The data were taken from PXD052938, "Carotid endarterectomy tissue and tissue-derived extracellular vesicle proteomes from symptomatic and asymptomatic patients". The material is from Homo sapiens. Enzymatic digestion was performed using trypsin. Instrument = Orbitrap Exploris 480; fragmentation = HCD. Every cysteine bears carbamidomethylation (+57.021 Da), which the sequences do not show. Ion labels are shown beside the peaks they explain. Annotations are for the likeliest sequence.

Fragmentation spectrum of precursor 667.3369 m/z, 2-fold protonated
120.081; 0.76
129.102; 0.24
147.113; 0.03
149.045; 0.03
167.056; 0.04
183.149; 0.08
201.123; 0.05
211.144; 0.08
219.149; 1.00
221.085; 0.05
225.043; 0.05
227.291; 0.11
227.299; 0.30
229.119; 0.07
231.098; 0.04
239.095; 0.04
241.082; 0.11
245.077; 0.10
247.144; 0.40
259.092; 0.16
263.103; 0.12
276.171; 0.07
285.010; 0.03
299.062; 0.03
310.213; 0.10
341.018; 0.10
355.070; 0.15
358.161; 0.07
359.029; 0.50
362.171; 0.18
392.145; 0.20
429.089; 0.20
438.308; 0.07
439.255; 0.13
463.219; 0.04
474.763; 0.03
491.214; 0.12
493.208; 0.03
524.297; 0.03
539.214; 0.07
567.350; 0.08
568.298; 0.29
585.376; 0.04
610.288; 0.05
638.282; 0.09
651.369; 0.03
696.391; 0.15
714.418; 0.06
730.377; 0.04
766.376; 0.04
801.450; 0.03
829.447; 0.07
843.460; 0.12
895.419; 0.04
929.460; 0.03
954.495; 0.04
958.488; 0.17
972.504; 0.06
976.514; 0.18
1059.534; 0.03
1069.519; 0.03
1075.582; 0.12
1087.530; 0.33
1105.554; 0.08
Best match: unidentified
Neutral mass: 1332.659 Da